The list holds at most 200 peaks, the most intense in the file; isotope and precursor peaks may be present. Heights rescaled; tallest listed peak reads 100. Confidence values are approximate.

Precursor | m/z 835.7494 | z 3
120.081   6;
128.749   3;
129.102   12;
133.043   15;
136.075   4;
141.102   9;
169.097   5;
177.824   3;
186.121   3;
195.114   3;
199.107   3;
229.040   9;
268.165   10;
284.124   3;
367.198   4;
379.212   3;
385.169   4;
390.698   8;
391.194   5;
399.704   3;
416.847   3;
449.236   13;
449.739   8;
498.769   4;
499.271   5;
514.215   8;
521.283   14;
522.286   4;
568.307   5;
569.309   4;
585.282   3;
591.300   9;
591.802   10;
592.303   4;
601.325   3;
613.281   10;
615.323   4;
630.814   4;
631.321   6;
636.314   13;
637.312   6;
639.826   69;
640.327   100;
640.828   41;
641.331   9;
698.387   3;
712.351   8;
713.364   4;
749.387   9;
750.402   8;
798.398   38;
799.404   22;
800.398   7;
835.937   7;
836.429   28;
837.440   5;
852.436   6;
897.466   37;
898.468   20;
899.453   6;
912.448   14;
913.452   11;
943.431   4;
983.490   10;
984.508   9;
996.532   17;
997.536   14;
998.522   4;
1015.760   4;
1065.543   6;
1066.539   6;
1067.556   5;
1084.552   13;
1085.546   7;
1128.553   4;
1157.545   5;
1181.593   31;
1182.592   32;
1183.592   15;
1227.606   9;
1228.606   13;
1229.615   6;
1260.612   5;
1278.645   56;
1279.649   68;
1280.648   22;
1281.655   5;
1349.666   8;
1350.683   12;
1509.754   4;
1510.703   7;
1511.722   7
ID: (+57.02)-KVPADTEVVC(+57.02)APPTAYIDFARQ (confidence 60%) or K(+57.02)VPADTEVVC(+57.02)APPTAYIDFARQ (confidence 20%) or KVPAD(+57.02)TEVVC(+57.02)APPTAYIDFARQ (confidence 5%)
Too few site-determining ions to place the modification firmly.
Source protein: Triosephosphate isomerase (TPI1, P60174)
Protein positions: 33-54
Organism: Homo sapiens
Precursor neutral mass: 2504.226 Da
Fragment annotation for the first candidate:
* 640.327 = y11(2+) M+1
* 639.826 = y11(2+)
* 1279.649 = y11 M+1
* 1278.645 = y11
* 640.828 = y11(2+) M+2
* 798.398 = b7
* 897.466 = b8
* 1182.592 = y10 M+1
* 1181.593 = y10
* 1280.648 = y11 M+2
* 799.404 = b7 M+1
* 898.468 = b8 M+1
* 996.532 = b9
* 133.043 = C(cam) immonium
* 1183.592 = y10 M+2
* 912.448 = y7
* 997.536 = b9 M+1
* 521.283 = y4
* 636.314 = y5
* 1084.552 = y9
* 1228.606 = b11 M+1
* 449.236 = b8(2+)
* 913.452 = y7 M+1
* 591.802 = y10(2+) M+1
* 983.490 = y8
* 613.281 = PADTEV internal
* 268.165 = b2-NH3
* 141.102 = PA-CO internal
* 1227.606 = b11
* 591.300 = y10(2+)
* 749.387 = y6
* 641.331 = y11(2+) M+3
* 390.698 = b7-H2O(2+)
* 449.739 = b8(2+) M+1
* 514.215 = PADTE internal
* 1349.666 = y12
* 1085.546 = y9 M+1
* 1229.615 = b11 M+2
* 120.081 = F immonium
* 637.312 = y5 M+1
* 631.321 = y11-NH3(2+)
* 169.097 = PA internal
* 499.271 = b9(2+) M+1
* 391.194 = b7-NH3(2+)
* 1281.655 = y11 M+3
* 568.307 = b5
* 522.286 = y4 M+1
* 630.814 = y11-H2O(2+)
* 385.169 = PADT internal
* 498.769 = b9(2+)
* 367.198 = APPT internal
* 592.303 = y10(2+) M+2
* 136.075 = Y immonium
* 399.704 = b7(2+)
* 186.121 = b1
* 284.124 = PAD internal
* 199.107 = PT internal
* 195.114 = PP internal

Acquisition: Organism(s): Homo sapiens. Sample conditions: material: frontal cortex; clinical group: Alzheimer's disease. The protease used was Lys-N. Instrument and fragmentation method: Orbitrap Eclipse, HCD.